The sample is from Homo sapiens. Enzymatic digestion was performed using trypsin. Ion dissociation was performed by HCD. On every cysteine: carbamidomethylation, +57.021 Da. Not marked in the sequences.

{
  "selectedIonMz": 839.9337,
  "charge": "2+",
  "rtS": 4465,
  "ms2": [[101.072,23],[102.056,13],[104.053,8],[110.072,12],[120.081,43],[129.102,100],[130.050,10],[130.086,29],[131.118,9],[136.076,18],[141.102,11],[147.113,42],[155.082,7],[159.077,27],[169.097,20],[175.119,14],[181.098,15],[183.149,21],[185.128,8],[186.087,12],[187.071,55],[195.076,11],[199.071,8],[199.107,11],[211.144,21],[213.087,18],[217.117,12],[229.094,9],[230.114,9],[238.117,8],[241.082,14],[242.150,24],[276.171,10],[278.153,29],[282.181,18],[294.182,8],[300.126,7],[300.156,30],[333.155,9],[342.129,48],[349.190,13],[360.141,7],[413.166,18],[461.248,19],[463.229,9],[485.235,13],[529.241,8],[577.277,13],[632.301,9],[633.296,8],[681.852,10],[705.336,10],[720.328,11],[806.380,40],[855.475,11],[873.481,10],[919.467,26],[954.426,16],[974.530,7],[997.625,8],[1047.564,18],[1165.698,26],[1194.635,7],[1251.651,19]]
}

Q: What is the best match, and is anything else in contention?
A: DALQGFKITQNNAMK, very high

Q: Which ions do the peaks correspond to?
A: 147.113: y1 | 278.153: y2 | 349.190: y3 | 463.229: y4 | 577.277: y5 | 705.336: y6 | 806.380: y7 | 919.467: y8 | 1047.564: y9 | 1194.635: y10 | 1251.651: y11 | 187.071: b2 | 300.156: b3 | 485.235: b5 | 632.301: b6 | 873.481: b8 | 974.530: b9 | 129.102: y1-H2O | 130.086: y1-NH3 | 681.852: y12-NH3^2+ | 855.475: b8-H2O | 159.077: a2 | 185.128: internal AL | 186.087: internal QG | 229.094: internal NN | 230.114: internal TQ | 242.150: internal LQ | 276.171: internal FK | 333.155: internal QGF | 461.248: internal QGFK | 101.072: imm Q | 104.053: imm M | 120.081: imm F

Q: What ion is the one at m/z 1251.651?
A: It is y11 at m/z 1251.651: the last 11 residues (GFKITQNNAMK), charge 1+.

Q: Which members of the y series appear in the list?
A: y1, y2, y3, y4, y5, y6, y7, y8, y9, y10 and y11.

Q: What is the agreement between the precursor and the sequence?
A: +1.2 ppm, based on a calculated m/z of 839.9327.